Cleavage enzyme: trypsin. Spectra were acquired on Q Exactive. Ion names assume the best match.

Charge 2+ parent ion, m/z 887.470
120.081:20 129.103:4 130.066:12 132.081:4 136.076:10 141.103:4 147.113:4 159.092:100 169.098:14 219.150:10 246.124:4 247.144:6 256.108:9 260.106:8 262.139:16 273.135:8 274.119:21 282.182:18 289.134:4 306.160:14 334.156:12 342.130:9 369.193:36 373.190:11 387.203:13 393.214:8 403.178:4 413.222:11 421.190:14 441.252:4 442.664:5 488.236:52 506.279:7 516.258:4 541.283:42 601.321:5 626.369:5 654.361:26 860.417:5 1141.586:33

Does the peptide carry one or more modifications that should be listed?
No, nothing to report.

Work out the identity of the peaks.
y1 +K 147.11; y2 +D 262.14; y4 +PE 488.24; y5 +I 601.32; y7 +MQ 860.42; y10 +PAL 1141.59; b3 +LSW 387.20; y1-H2O 129.10; b3-H2O 369.19; b4-H2O 516.26; int. PA-CO 141.10; int. PA 169.10; int. FV-CO 219.15; int. SW-CO 246.12; int. FV 247.14; int. SW-H2O 256.11; int. MQ 260.11; int. SW 274.12; int. PAL 282.18; int. WF-CO 306.16; int. WF 334.16; int. PED 342.13; int. LMQ 373.19; int. SWF-H2O 403.18; int. PALM 413.22; int. SWF 421.19; int. PALMQ 541.28; int. PALMQI 654.36; imm(F) 120.08; imm(W) 159.09

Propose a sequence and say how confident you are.
LSWFVPALMQIPEDK
Confidence: 99%

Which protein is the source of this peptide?
Oligopeptidase F (pepF, A0A0B7GXV6, Treponema phagedenis), residues 113 to 127.

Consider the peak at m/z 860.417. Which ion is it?
Assignment for m/z 860.417: y7, i.e. the last 7 residues (MQIPEDK), charge 1+.

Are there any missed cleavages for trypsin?
The peptide contains none.